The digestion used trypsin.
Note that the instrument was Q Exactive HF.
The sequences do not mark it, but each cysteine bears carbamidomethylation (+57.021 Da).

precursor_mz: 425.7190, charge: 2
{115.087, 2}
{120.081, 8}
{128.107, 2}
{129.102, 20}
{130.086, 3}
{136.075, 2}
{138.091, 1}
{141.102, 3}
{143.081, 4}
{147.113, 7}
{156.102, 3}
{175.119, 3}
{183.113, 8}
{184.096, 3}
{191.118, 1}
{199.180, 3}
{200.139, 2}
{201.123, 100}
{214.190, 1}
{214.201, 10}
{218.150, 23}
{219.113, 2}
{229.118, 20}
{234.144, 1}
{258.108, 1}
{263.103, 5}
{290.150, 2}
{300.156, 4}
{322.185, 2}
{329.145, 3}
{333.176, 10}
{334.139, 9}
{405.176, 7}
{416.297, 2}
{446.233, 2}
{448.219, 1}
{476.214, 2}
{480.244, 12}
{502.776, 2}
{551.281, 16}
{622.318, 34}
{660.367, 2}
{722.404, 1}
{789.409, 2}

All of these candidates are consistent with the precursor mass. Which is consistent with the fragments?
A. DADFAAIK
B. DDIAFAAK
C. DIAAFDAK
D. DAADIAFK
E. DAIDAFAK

Selected: C, DIAAFDAK. Match counts for b and y ions: 1 for A, 2 for B, 8 for C, 2 for D and 4 for E.

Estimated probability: 0.99
Fragment annotation: a_2+ 201.123, y_6+ 622.318, y_2+ 218.150, b_2+ 229.118, y_1-H2O+ 129.102, y_5+ 551.281, y_4+ 480.244, y_3+ 333.176, internal AFD 334.139, imm. F 120.081, y_1+ 147.113, internal AAFD 405.176, internal FD 263.103, b_3+ 300.156, internal AA 143.081, y_1-NH3+ 130.086, y_2-H2O+ 200.139, internal AF 219.113, internal AA-CO 115.087, internal AAF 290.150, internal AF-CO 191.118